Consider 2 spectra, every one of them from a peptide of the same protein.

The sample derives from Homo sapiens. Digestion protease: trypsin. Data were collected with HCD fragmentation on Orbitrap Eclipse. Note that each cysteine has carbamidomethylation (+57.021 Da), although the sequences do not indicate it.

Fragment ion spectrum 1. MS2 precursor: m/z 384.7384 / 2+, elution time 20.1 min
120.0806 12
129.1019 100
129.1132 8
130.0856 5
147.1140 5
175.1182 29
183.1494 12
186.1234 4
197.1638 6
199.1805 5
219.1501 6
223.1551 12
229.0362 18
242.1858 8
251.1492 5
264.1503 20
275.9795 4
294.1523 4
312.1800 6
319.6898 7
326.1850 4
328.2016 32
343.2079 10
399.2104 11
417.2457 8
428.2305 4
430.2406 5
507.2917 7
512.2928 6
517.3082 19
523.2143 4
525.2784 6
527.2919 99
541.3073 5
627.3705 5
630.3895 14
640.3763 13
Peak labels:
R immonium	129.1132
y1	175.1182
b2	242.1858
y5^2+	264.1503
y6-17^2+	312.1800
y3-17	326.1850
y3	343.2079
y4	430.2406
y5	527.2919
y6	640.3763
Candidate sequences:
1. KLPSPAR (prob. 99%)

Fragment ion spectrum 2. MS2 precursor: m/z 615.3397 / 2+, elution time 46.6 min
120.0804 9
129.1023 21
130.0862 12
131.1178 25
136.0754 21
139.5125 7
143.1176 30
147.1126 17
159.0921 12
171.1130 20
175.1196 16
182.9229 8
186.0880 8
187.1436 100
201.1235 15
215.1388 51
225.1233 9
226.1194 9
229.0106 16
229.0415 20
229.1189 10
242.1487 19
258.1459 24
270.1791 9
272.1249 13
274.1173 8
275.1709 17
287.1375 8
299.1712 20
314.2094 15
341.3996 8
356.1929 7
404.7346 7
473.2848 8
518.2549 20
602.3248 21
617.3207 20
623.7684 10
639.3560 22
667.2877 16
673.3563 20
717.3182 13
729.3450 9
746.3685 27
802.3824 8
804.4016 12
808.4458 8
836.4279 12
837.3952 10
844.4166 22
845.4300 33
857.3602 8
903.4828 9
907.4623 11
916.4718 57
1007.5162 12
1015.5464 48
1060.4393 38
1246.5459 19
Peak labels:
y1-18	129.1023
y1-17	130.0862
internal-VA-28	143.1176
y1	147.1126
internal-VA	171.1130
a2	187.1436
internal-VE-28	201.1235
b2	215.1388
internal-VE	229.1189
y2-17	258.1459
internal-VAV	270.1791
y2	275.1709
b3	314.2094
y4	518.2549
y5	617.3207
y6-17	729.3450
y6	746.3685
y7	845.4300
y8	916.4718
y9	1015.5464
Candidate sequences:
1. TIVAVEVQDQK (prob. 99%)

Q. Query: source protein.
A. Kinesin-like protein KIF1A (KIF1A, Q12756).